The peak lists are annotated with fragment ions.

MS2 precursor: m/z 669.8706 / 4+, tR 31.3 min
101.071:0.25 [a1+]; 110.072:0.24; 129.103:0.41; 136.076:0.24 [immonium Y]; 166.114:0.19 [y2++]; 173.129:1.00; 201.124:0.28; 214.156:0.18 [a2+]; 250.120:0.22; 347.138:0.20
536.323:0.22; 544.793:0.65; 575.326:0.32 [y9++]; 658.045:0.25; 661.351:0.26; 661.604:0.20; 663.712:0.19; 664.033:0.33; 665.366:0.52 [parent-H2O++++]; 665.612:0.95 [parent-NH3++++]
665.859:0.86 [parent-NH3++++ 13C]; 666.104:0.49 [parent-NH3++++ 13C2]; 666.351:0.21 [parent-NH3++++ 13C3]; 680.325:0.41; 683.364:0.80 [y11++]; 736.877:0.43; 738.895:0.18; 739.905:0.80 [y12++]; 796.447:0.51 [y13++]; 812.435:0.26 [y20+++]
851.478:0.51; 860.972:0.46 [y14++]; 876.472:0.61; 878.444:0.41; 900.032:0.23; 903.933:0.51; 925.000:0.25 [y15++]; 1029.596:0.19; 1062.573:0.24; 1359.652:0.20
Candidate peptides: {"QLTKEEVQELLTDKAVELYDRR": "highly likely"}
Modifications: none
Precursor error: +15.0 ppm
Explained intensity: 47%
From protein: Protein translocase subunit SecA (secA, A0ABM9R9V2)
Residues: 680-701
Residues the ladder does not order: Q1-L2, T3-V7, T12-D13, K14-D20

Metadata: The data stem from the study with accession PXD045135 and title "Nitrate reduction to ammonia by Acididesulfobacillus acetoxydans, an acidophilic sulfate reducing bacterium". The material is from Acididesulfobacillus acetoxydans. The sample: strain: DSM 29876; material: cells; medium: anoxic basal medium with glycerol and yeast extract; time: mid-exponential phase; treatment: nitrate as electron acceptor (20 mM nitrate). Enzymatic digestion was performed using trypsin. Acquisition details: instrument Orbitrap Exploris 480, fragmentation HCD.